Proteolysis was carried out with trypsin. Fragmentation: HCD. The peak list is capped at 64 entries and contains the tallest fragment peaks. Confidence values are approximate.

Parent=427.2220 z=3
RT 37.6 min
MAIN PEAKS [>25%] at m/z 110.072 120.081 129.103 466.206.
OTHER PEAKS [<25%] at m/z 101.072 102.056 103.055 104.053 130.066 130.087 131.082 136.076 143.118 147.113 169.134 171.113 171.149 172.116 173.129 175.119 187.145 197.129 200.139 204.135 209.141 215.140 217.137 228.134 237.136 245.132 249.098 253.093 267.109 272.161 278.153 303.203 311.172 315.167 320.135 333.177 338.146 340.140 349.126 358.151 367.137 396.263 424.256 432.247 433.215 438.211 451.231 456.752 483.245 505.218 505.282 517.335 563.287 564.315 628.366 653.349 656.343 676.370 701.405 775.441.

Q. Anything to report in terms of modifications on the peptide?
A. Nope.

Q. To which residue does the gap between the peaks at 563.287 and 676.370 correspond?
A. The distance between the peaks is 113.083, which fits the residue mass of leucine or isoleucine (L/I), 113.084.

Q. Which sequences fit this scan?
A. FGYHVIMVEGK 99%

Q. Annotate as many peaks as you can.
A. 120.081 immonium F, 110.072 immonium H, 129.103 y1-H2O, 147.113 y1, 204.135 y2, 130.087 y1-NH3, 217.137 IM-CO internal, 104.053 immonium M, 358.151 GYH internal, 136.076 immonium Y, 102.056 immonium E, 315.167 y3-H2O, 432.247 y4, 333.177 y3, 676.370 y6, 563.287 y5, 245.132 IM internal, 456.752 y8^2+, 775.441 y7, 237.136 HV internal, 505.218 b4, 209.141 HV-CO internal
Further peaks fit a co-eluting peptide: HDNVIPVNIMK [z=3] - 253.093 b2, 278.153 y2, 367.137 b3, 466.206 b4, 505.282 y4, 701.405 y6